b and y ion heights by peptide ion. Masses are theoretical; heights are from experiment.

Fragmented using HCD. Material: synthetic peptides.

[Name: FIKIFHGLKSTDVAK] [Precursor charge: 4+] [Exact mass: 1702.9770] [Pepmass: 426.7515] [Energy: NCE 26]
mass/charge	Relative	ion
147.113	15	y1
218.150	11	y2
261.160	12	b2
267.150	2	y5(2+)
310.666	2	y6(2+)
317.218	14	y3
352.533	7	y10(3+)
374.714	5	y7(2+)
389.255	3	b3
391.238	3	b10(3+)
393.737	6	b6(2+)
401.556	2	y11(3+)
422.247	23	b7(2+)
424.920	2	b11(3+)
431.256	3	y8(2+)
432.245	12	y4
439.250	8	y12(3+)
459.766	26	y9(2+)
463.263	12	b12(3+)
481.949	100	y13(3+)
496.285	4	b13(3+)
502.339	3	b4
519.643	31	y14(3+)
528.296	16	y10(2+)
533.293	6	y5
542.837	3	b9(2+)
586.353	1	b10(2+)
601.830	18	y11(2+)
620.325	11	y6
658.372	27	y12(2+)
694.390	6	b12(2+)
722.420	6	y13(2+)
743.924	3	b13(2+)
748.420	5	y7
918.525	2	y9
END

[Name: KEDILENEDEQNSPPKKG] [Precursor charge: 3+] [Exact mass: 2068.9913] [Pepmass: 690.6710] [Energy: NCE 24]
mass/charge	Relative	ion
204.134	42	y2
258.145	10	b2
263.671	13	y5(2+)
307.187	6	y6(2+)
332.229	6	y3
364.208	10	y7(2+)
373.172	16	b3
428.238	16	y8(2+)
429.282	23	y4
486.256	35	b4
492.759	39	y9(2+)
526.335	100	y5
543.751	10	b9(2+)
550.273	19	y10(2+)
599.340	32	b5
608.272	13	b10(2+)
613.367	29	y6
614.794	6	y11(2+)
671.815	29	y12(2+)
672.302	26	b11(2+)
727.410	39	y7
728.383	39	b6
729.323	16	b12(2+)
736.337	23	y13(2+)
772.839	42	b13(2+)
792.879	39	y14(2+)
842.425	10	b7
849.421	19	y15(2+)
855.468	13	y8
906.934	52	y16(2+)
933.939	13	b16(2+)
971.468	90	b8
984.511	10	y9
1086.495	26	b9
1099.538	10	y10
1215.538	13	b10
1343.596	6	b11
1544.671	3	b13
END

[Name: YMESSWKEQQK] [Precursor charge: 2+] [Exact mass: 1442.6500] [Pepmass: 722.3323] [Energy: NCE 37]
mass/charge	Relative	ion
147.113	35	y1
275.171	24	y2
295.111	100	b2
403.230	29	y3
423.727	8	y6(2+)
424.154	23	b3
467.243	9	y7(2+)
510.759	22	y8(2+)
532.273	92	y4
575.280	20	y9(2+)
640.801	28	y10(2+)
660.367	83	y5
784.297	2	b6
846.447	52	y6
933.479	48	y7
1020.511	85	y8
1041.435	10	b8
1149.553	81	y9
1169.493	6	b9
1280.594	15	y10
END

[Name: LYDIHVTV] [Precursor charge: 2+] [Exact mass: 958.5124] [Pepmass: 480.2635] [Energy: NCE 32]
mass/charge	Relative	ion
110.071	86	imm H
118.086	34	y1
219.134	50	y2
277.155	37	b2
318.202	8	y3
321.666	11	b5(2+)
392.182	27	b3
423.721	5	y7(2+)
455.261	93	y4
568.345	47	y5
642.325	46	b5
683.372	100	y6
741.393	21	b6
842.441	6	b7
846.436	96	y7
END

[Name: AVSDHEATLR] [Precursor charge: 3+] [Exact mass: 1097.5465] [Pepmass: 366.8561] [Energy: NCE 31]
mass/charge	Relative	ion
171.113	18	b2
175.119	80	y1
288.203	20	y2
363.698	100	y6(2+)
389.251	14	y3
421.212	22	y7(2+)
460.288	64	y4
464.728	77	y8(2+)
514.262	12	y9(2+)
589.330	89	y5
726.389	17	y6
841.416	4	y7
928.448	3	y8
END

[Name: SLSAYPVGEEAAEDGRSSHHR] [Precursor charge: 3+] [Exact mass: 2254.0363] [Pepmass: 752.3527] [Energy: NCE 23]
mass/charge	Relative	ion
175.119	1	y1
201.123	9	b2
288.155	3	b3
359.193	5	b4
522.256	6	b5
769.341	6	y14(2+)
818.875	3	y15(2+)
836.423	2	y7
867.401	100	y16(2+)
948.933	20	y17(2+)
984.451	7	y18(2+)
1027.967	34	y19(2+)
END